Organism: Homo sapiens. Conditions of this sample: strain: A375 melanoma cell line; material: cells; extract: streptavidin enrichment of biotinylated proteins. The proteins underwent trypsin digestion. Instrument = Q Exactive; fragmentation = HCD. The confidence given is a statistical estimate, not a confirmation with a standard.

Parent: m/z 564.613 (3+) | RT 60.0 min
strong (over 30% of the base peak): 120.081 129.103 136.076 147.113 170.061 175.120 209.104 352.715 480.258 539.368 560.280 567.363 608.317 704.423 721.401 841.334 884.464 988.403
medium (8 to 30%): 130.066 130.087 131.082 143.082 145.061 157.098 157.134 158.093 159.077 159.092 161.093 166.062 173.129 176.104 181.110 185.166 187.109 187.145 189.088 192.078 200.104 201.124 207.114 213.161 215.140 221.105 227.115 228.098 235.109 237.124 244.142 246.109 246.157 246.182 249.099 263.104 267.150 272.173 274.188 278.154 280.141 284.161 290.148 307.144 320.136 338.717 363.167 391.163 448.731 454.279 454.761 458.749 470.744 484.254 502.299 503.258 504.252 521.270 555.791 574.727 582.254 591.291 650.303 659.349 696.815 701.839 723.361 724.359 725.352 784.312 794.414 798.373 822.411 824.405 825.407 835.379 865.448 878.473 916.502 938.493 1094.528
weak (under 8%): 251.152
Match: SRPIIHFGSDYEDR [near certain, 99%]
PTMs: none
Chemical formula: C74H110N22O24
Calculated mass: 1690.8063 Da
Share of listed intensity explained: 32%
Bonds covered: 9 of 13
Neutral mass: 1690.817 Da
Marked peaks:
- b5, 567.363
- imm(F), 120.081
- y7, 841.334
- y1, 175.120
- imm(Y), 136.076
- b6(2+), 352.715
- y8, 988.403
- b6, 704.423
- a5, 539.368
- y4, 582.254
- b4, 454.279
- y2, 290.148
- y6, 784.312
- b10(2+), 555.791
- y1-NH3, 158.093
- b2-NH3, 227.115
- b8(2+), 454.761
- b12(2+), 701.839
- b2, 244.142